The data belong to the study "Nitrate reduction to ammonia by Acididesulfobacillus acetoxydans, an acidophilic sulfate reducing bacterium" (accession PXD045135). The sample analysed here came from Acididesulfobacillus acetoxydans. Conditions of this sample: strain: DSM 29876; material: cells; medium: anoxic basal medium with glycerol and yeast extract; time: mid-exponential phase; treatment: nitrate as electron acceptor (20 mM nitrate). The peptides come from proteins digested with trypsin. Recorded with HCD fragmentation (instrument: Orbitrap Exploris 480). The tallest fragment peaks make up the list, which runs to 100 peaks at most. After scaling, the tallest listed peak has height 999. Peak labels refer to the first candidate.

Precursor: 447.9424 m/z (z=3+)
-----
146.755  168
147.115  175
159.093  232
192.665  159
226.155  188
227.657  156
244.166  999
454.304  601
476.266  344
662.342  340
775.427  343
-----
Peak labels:
  147.115 y1 +K
  244.166 y2 +P
  454.304 y4 +PI
  227.657 y4^2
  476.266 b5
  662.342 b6 +W
  775.427 b7 +L
  226.155 y2-H2O
  159.093 imm. W
Peptide call: HPGIAWLLPIPK
Assignment confidence: 99%
Lower-ranked matches: nothing close
Molecular formula: C67H104N16O13 | Mass error: +6.3 ppm | Bonds covered: 6 of 11 | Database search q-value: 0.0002 | Protein's organism: Acididesulfobacillus acetoxydans | Stretches of unproven order: H1-A5, P9-I10